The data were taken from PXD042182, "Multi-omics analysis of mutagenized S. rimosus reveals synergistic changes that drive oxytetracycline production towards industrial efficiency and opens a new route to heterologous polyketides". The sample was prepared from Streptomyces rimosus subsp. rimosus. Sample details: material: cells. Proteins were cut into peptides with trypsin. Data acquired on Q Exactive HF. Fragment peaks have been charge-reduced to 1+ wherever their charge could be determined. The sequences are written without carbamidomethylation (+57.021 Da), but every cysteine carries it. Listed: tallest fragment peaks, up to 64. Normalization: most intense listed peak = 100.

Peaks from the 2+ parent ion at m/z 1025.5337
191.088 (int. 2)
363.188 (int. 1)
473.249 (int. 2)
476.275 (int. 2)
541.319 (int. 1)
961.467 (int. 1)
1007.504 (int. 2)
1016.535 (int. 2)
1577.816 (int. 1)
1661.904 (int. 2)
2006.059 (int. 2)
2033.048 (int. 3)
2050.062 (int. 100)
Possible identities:
1) ASTETRPTVVVLHGEPGSGR - 60%
Precursor neutral mass: 2049.053 Da
Matched peaks: y5 = 473.249, y16 = 1661.904, b15 = 1577.816, prec-H2O++ = 1016.535, prec = 2050.062